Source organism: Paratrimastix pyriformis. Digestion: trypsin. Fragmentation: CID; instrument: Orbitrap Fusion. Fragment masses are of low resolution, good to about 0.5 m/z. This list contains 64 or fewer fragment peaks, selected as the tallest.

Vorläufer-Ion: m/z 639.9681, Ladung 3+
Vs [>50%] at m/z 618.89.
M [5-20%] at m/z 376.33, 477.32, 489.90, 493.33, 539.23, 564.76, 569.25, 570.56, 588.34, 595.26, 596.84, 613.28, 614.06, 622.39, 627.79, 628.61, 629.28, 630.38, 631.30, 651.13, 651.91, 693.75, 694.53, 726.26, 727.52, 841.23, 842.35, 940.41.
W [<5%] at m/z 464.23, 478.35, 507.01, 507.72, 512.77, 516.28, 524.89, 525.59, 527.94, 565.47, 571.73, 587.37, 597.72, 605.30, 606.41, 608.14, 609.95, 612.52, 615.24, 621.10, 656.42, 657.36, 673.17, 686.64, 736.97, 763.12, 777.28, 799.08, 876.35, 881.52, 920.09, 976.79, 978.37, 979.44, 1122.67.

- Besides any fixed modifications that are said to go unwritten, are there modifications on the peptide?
  Yes, it carries a TMT 6/10/11-plex tag on the N-terminus and oxidation on M5.

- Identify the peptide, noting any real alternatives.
  (+229.16)-TALDM(+15.99)YHDMMAAFR (firm, 99%)

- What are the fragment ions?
  y4 = 464.23 | y8(2+) = 489.90 | b7(2+) = 539.23 | y5 = 595.26 | b8(2+) = 596.84 | b4 = 630.38 | y11-NH3(2+) or y11-H2O(2+) = 693.75 | y6 = 726.26 | b5 = 777.28 | y7 = 841.23 | b6 = 940.41 | y8 = 978.37

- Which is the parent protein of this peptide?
  Beta-amylase (PAPYR_7290, A0ABQ8UFY0), residues 151 to 164.